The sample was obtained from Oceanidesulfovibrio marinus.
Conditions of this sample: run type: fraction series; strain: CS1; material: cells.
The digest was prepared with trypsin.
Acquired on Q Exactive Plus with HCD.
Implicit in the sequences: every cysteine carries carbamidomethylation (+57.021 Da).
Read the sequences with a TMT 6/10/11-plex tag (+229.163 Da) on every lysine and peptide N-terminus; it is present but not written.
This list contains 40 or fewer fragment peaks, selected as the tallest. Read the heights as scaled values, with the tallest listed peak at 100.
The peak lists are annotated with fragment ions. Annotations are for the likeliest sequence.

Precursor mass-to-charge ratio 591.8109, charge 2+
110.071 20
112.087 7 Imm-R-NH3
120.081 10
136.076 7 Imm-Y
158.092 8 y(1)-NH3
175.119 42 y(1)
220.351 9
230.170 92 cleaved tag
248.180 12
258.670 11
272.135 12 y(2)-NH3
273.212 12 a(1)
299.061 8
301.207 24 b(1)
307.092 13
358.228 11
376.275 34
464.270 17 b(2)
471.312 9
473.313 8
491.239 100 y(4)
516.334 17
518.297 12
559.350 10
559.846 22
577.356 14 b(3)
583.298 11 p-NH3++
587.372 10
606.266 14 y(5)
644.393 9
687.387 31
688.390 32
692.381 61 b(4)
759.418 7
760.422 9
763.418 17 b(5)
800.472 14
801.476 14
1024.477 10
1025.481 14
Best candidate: AYLN[Deamidated]AMNR (very high)
Modified residues: deamidation on N4
Formula: C48[13C]4H84N13[15N]O15S
Theoretical neutral mass: 1181.6066 Da
Precursor mass error: +0.6 ppm
Share of listed intensity explained: 55%
Bond coverage: 6 of 7
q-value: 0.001
Protein: 2-isopropylmalate synthase (leuA, A0A6P1ZK87)